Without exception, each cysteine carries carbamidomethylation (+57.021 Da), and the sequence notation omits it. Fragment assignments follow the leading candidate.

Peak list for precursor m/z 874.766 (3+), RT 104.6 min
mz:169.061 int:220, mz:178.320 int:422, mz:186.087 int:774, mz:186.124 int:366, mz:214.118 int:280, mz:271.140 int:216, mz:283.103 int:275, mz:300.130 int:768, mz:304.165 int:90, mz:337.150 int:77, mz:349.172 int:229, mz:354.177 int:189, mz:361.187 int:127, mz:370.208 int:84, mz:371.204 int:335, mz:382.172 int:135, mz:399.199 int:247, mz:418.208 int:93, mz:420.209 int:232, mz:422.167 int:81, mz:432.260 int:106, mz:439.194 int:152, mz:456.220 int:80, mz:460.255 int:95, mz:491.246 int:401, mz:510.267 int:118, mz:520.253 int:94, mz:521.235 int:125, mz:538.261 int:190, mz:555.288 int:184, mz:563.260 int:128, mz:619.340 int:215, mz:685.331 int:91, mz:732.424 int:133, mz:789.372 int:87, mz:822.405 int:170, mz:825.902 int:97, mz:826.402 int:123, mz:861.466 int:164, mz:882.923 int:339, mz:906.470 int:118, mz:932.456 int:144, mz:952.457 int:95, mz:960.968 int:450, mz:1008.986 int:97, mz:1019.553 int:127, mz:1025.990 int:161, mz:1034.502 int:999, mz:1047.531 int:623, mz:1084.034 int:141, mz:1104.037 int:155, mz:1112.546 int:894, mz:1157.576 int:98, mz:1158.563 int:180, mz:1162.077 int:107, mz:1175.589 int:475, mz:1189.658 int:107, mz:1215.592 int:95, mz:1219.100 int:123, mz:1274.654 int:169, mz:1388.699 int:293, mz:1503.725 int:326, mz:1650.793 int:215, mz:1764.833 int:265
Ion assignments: 349.172 = y3 | 420.209 = y4 | 1047.531 = y10 | 1175.589 = y11 | 1274.654 = y12 | 1388.699 = y13 | 1503.725 = y14 | 1650.793 = y15 | 825.902 = y15++ | 1764.833 = y16 | 882.923 = y16++ | 932.456 = y17++ | 960.968 = y18++ | 1034.502 = y19++ | 1084.034 = y20++ | 1112.546 = y21++ | 1162.077 = y22++ | 1219.100 = y23++ | 186.087 = b2 | 300.130 = b3 | 399.199 = b4 | 456.220 = b5 | 555.288 = b6 | 1157.576 = y11-H2O | 1158.563 = y11-NH3 | 952.457 = y18-NH3++ | 1025.990 = y19-NH3++ | 1104.037 = y21-NH3++ | 169.061 = b2-NH3 | 283.103 = b3-NH3 | 382.172 = b4-NH3 | 439.194 = b5-NH3 | 538.261 = b6-NH3 | 685.331 = b7-NH3 | 371.204 = a4 | 186.124 = int. NV-CO | 214.118 = int. NV | 271.140 = int. NVG | 304.165 = int. GVF | 361.187 = int. VNF | 370.208 = int. NVGV | 418.208 = int. FGVN | 826.402 = y15++ 13C
Putative IDs:
1. GQNVGVFGVNFDNVQGAELKEASDK (0.98)
PTMs: none; Calculated mass: 2621.2722 Da; Order not fixed by the main ion series: G1-Q2, G16-E21, S23-K25

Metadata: Sample conditions: organism: Homo sapiens; method: Orbitrap Fusion Lumos, trypsin digest, EThcD. Digest: trypsin. Fragmentation used: HCD.